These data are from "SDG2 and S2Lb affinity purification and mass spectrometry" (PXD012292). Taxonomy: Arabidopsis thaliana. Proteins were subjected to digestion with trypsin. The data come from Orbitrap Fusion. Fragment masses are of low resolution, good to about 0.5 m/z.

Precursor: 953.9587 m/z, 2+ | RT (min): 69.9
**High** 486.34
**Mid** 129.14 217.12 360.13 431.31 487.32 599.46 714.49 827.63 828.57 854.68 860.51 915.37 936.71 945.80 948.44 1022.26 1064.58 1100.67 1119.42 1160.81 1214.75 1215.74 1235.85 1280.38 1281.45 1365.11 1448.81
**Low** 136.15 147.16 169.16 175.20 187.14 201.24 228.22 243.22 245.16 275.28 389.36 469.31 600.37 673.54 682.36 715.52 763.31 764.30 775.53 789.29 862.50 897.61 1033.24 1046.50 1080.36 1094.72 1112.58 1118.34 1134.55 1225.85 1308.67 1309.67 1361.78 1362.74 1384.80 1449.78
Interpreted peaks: y1 = 147.16, y2 = 275.28, y3 = 389.36, y4 = 486.34, y5 = 599.46, y6 = 714.49, y7 = 827.63, y9 = 1100.67, y10 = 1214.75, y11 = 1361.78, y12 = 1448.81, y15^2+ = 897.61, b2 = 245.16, b3 = 360.13, b11 = 1308.67, y4-17 = 469.31, b2-17 = 228.22, b7-18 = 789.29, a2 = 217.12, a4 = 431.31, y4 isotope = 487.32, y5 isotope = 600.37, y6 isotope = 715.52, y7 isotope = 828.57, y11 isotope = 1362.74, y12 isotope = 1449.78
Call: IMDVSM[Oxidation]NC[Carbamidomethyl]ILDLPNQK (99%)
Theoretical neutral mass: 1905.8998 Da
Mass error: +1.6 ppm
Backbone bonds with an ion: 14 of 15
Order taken from the database: C8-I9